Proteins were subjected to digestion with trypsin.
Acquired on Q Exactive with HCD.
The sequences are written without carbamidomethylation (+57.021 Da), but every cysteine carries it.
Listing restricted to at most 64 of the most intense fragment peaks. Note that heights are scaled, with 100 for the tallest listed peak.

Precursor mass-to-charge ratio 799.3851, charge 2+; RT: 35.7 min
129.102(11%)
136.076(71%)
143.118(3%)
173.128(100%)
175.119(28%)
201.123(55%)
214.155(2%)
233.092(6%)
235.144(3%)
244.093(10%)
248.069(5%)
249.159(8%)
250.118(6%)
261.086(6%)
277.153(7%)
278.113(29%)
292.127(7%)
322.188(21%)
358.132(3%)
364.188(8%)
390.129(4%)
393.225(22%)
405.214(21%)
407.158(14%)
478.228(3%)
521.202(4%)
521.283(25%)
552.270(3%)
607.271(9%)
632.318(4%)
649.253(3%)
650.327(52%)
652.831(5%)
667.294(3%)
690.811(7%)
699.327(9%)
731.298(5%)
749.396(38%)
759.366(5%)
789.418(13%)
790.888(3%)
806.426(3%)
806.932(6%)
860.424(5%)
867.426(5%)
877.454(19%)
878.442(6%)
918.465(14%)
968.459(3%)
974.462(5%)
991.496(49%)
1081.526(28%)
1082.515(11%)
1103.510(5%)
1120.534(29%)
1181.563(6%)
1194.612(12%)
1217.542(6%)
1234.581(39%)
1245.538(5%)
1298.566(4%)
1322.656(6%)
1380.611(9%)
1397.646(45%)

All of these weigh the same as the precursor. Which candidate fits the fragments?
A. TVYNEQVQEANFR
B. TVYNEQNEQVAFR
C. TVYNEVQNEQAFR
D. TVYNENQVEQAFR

TVYNENQVEQAFR, labeled D.

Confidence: high, 99%
Fragment assignments: 136.076 [imm. Y]; 173.128 [a2]; 175.119 [y1]; 201.123 [b2]; 244.093 [int(NE)]; 250.118 [int(YN-CO)]; 278.113 [int(YN)]; 322.188 [y2]; 364.188 [b3]; 393.225 [y3]; 407.158 [int(YNE)]; 478.228 [b4]; 521.202 [int(YNEN)]; 521.283 [y4]; 607.271 [b5]; 632.318 [y5-H2O]; 650.327 [y5]; 690.811 [y11-NH3 2+]; 699.327 [y11 2+]; 749.396 [y6]; 860.424 [y7-NH3]; 877.454 [y7]; 974.462 [y8-NH3]; 991.496 [y8]; 1103.510 [y9-NH3]; 1120.534 [y9]; 1234.581 [y10]; 1380.611 [y11-NH3]; 1397.646 [y11]